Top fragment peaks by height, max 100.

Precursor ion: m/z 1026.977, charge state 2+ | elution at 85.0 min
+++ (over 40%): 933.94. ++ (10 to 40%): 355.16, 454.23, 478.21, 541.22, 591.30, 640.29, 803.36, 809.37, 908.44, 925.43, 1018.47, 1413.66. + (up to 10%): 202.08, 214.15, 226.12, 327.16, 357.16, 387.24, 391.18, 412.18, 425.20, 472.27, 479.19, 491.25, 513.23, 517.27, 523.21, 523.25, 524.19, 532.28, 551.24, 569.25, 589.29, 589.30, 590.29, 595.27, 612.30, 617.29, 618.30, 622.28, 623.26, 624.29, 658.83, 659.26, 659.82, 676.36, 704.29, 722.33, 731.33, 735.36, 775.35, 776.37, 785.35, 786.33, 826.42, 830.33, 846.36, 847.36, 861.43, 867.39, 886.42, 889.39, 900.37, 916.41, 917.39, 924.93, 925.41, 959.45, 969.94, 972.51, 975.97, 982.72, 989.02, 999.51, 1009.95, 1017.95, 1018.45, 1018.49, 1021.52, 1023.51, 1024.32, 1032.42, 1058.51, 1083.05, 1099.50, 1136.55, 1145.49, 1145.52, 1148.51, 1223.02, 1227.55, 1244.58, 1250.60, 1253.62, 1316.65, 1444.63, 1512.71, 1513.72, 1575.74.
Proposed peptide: DAPQEVYNDIVSMISEDK
Estimated confidence: 0.99
Not ruled out: none in contention
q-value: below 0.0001
Observed mass: 2051.939 Da
Cleavage: one end was not made by the enzyme
Residues whose order the peaks leave open: D1-A2, P3-Q4, E16-K18
Ion assignments: 933.94 [y16++], 640.29 [b6], 809.37 [y7], 541.22 [b5], 478.21 [y4], 908.44 [y8], 803.36 [b7], 591.30 [y5], 355.16 [int. PQE], 454.23 [int. PQEV], 1413.66 [y12], 925.43 [y16-NH3++], 1018.47 [prec-NH3++], 1250.60 [y11], 722.33 [y6], 1032.42 [b9], 226.12 [int. PQ], 924.93 [y16-H2O++], 612.30 [a6], 1136.55 [y10], 1021.52 [y9], 412.18 [b4], 391.18 [y3], 1244.58 [b11], 622.28 [b6-H2O], 523.21 [b5-H2O], 917.39 [b8], 1513.72 [y13 M+1], 617.29 [y11-NH3++], 1512.71 [y13], 524.19 [b5-NH3], 731.33 [int. PQEVYN], 623.26 [b6-NH3], 786.33 [b7-NH3], 1444.63 [b13-H2O], 785.35 [b7-H2O], 900.37 [b8-NH3], 1575.74 [b14], 513.23 [a5], 1227.55 [b11-NH3]

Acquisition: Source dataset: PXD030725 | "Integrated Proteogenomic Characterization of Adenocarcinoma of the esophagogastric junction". Species of origin: Homo sapiens. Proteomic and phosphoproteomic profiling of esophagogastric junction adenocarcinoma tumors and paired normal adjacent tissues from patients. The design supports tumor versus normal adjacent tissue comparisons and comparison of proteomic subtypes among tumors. Conditions of this sample: material: esophagogastric junction tissue. The protease used was trypsin. The instrument in this experiment was autoflex.